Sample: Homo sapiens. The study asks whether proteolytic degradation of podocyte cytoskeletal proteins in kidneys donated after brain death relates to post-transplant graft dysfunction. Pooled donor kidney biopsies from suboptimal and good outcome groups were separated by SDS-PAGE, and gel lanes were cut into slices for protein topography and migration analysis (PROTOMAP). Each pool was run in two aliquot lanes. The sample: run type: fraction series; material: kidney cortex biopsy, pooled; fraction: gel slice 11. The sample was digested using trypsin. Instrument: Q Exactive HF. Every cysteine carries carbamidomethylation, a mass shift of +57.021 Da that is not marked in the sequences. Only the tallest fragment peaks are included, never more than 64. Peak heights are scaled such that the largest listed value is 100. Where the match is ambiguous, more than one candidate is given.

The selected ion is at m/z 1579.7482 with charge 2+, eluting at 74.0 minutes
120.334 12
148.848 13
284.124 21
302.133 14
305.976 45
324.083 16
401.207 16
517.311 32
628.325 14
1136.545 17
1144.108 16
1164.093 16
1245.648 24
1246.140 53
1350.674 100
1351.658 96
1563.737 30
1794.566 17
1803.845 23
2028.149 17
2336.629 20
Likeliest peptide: DSVVLNFNPFMAFNPDPKSEYNDQLTR, low
Measured neutral mass: 3157.482 Da
Annotation:
b3-H2O	284.124
b3	302.133
b4	401.207
y4	517.311
b6	628.325
y11	1350.674